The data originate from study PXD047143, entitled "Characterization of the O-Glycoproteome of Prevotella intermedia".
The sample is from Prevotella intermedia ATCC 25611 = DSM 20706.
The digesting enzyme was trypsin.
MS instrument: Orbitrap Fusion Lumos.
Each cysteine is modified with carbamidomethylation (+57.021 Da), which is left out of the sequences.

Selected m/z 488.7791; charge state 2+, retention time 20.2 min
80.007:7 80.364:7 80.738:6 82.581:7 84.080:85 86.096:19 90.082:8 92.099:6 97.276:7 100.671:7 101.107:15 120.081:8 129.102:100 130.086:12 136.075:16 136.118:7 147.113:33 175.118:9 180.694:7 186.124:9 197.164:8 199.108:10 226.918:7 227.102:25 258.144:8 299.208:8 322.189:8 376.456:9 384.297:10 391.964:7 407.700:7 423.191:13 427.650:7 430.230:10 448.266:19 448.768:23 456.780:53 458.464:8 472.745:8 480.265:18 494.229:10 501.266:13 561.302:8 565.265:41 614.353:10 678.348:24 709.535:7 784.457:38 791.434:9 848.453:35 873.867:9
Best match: KGLIAAM(ox)EK
Confidence: 0.99
Modified residues: oxidation on M7
Error: +1.4 ppm
Backbone bonds with an ion: 7 of 8
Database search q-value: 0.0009
Stretches of unproven order: M7-E8
Assignments: 129.10: y1-H2O | 84.08: immonium K-NH3 | 456.78: parent-CH4SO^2 | 565.27: y5 | 784.46: y8-CH4SO | 848.45: y8 | 147.11: y1 | 678.35: y6 | 86.10: immonium L/I | 480.27: parent-NH3^2 | 101.11: a1 | 423.19: y3 | 501.27: y5-CH4SO | 130.09: y1-NH3 | 614.35: y6-CH4SO | 430.23: y4-CH4SO | 494.23: y4 | 186.12: b2 | 791.43: y7 | 299.21: b3 | 258.14: y2-H2O